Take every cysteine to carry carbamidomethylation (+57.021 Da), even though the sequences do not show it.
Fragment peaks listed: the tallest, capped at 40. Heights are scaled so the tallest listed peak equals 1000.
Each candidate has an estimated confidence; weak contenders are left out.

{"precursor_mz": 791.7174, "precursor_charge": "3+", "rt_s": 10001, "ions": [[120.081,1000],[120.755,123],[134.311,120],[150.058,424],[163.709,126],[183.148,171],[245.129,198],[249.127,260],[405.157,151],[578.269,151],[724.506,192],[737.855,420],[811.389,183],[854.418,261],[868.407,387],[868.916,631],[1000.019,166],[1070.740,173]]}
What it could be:
* FPLYNLGFGHNVDFNFLEVM 90%
Modified residues: none
Molecular formula: C114H157N25O29S
Theoretical neutral mass: 2372.1300 Da
Explained intensity: 68%
Bonds covered: 6 of 19
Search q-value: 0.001
Protein: Inter-alpha-trypsin inhibitor heavy chain H1 (ITIH1, P19827)
Location: 428-447
Observed mass: 2372.130 Da
Termini: one end was not made by the enzyme
Residues whose order the peaks leave open: F1-P2, L3-D13, F16-E18
Fragment assignments: [(120.081, "imm(F)"), (150.058, "y1"), (245.129, "b2"), (249.127, "y2"), (737.855, "b13++"), (811.389, "b14++"), (868.407, "b15++"), (868.916, "b15++ 13C")]

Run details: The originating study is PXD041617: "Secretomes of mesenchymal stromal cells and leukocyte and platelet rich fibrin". The sample is from Homo sapiens. Sample conditions: material: L-PRF conditioned medium; extract: conditioned medium, 3 kDa ultrafiltration. The protease used was trypsin. The mass spectrometer used was LTQ Orbitrap Elite, with HCD as the fragmentation method.